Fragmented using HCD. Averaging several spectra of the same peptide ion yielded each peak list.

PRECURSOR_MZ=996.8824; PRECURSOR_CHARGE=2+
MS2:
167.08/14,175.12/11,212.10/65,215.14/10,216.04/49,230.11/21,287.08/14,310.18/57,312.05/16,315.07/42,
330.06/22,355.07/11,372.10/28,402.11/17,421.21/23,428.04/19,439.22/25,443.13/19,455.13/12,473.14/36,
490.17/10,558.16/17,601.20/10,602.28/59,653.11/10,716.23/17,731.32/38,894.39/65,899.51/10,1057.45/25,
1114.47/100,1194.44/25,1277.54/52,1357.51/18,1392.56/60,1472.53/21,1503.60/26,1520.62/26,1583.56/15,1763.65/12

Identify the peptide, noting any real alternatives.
{"ASAY[+79.9663]QDYGYYEYEYK": "very strong, 99%"}

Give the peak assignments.
212.10 = b3-H2O, 216.04 = imm. Y(ph), 230.11 = b3, 287.08 = internal-AY[+79.9663]-CO, 310.18 = y2, 315.07 = internal-AY[+79.9663], 372.10 = internal-Y[+79.9663]Q, 402.11 = internal-SAY[+79.9663], 421.21 = y3-H2O, 439.22 = y3, 443.13 = internal-AY[+79.9663]Q, 455.13 = b4-H2O, 473.14 = b4, 558.16 = internal-AY[+79.9663]QD, 601.20 = b5, 602.28 = y4, 716.23 = b6, 731.32 = y5, 894.39 = y6, 1057.45 = y7, 1114.47 = y8, 1277.54 = y9, 1392.56 = y10, 1503.60 = y11-NH3, 1520.62 = y11, 1763.65 = y12

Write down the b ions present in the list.
b3, b4, b5 and b6.

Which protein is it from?
Tyrosine-protein kinase wzc (wzc, P76387), residues 702 to 716.

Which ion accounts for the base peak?
Peak at m/z 1114.47, assigned y8: the last 8 residues (GYYEYEYK), charge 1+.

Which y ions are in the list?
y2, y3, y4, y5, y6, y7, y8, y9, y10, y11 and y12.